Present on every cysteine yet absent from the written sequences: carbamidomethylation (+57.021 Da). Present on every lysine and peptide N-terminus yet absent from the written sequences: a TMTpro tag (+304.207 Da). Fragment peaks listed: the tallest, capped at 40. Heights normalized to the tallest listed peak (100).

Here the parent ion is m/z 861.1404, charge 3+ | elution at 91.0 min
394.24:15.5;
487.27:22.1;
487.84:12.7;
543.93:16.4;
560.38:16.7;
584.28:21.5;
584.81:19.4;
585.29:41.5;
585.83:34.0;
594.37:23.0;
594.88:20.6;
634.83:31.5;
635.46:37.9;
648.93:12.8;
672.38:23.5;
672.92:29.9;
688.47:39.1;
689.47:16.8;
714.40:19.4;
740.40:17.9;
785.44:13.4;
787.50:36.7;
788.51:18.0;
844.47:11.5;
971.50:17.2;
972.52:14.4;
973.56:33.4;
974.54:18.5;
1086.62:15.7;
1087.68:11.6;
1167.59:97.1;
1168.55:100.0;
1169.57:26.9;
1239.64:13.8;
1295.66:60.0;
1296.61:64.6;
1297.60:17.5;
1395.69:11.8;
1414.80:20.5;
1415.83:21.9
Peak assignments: y6+ = 714.40, y7+ +A = 785.44, y8+ +W = 971.50, y10+ +PV = 1167.59, y10++ = 584.28, y12+ +GA = 1295.66, b3+ +GVV = 560.38, b4+ +Q = 688.47, b5+ +V = 787.50, b5++ = 394.24, b6+ +G = 844.47, b7+ +E = 973.56, b7++ = 487.27, b8+ +I = 1086.62, b8++ = 543.93, b9++ +T = 594.37, b11++ +VG = 672.38, b12+ +A = 1414.80, b4+ M+1 = 689.47, b5+ M+1 = 788.51, b7+ M+1 = 974.54, b8+ M+1 = 1087.68, b12+ M+1 = 1415.83
Ranked matches:
  GVVQVGEITVGAPVWASIDSHR (0.99)
PTMs: only the fixed ones
Molecular formula: C109[13C]7H186N30[15N]2O34
Theoretical neutral mass: 2580.3985 Da
Precursor mass error: +0.3 ppm
Share of listed intensity explained: 54%
Species: Streptomyces formicae
Residues the ladder does not order: G1-V3, P13-V14, S17-R22

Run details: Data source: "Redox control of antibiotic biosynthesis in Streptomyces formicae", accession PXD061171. This sample is of Streptomyces formicae origin. Conditions of this sample: material: whole-cell biomass; medium: SFM agar; time: 5 days growth. enzyme=trypsin. Instrument: Orbitrap Eclipse, CID. Fragment m/z values are accurate only to about 0.5.